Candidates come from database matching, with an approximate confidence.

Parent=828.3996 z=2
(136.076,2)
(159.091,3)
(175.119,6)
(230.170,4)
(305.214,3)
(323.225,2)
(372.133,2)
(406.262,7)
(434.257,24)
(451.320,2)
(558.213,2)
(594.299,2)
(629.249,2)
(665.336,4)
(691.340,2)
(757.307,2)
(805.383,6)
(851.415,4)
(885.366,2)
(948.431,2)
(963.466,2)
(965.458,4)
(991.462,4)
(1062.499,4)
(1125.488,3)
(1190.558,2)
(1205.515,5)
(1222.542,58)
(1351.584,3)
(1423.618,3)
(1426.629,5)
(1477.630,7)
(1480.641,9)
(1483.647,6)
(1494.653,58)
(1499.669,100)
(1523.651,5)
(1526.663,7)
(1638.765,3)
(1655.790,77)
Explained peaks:
ion	m/z
immonium Y	136.076
immonium W	159.091
y1	175.119
tag ion	305.214
internal-PC[+57.0215]N	372.133
a1	406.262
b1	434.257
internal-PC[+57.0215]NW	558.213
y4	594.299
internal-PC[+57.0215]NWA	629.249
y5	665.336
b3	691.340
internal-PC[+57.0215]NWAQ	757.307
b4	805.383
y6	851.415
y7-NH3	948.431
a5	963.466
y7	965.458
b5	991.462
b6	1062.499
y8	1125.488
b7	1190.558
y9-NH3	1205.515
y9	1222.542
prec	1655.790
Call: [+304.2071]-EPC[+57.0215]NWAQQYR 0.99
Mods: a TMTpro tag on the N-terminus and carbamidomethylation on C3 | Mass error: -0.0 ppm | Backbone bonds with an ion: 8 of 9 | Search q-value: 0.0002 | Protein match: Transmembrane protein 143 (Tmem143, D3ZSD8) | Protein's organism: Rattus norvegicus | Measured neutral mass: 1654.785 Da | Residues whose order the peaks leave open: Q8-Y9

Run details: Biological source: Rattus norvegicus. Experimental condition: material: hippocampus; time: young adult (8 weeks old at start); tmt mix: ethanol gavage and water gavage rats; fraction: 21. Enzymatic digestion was performed using trypsin. These spectra were measured on Q Exactive HF.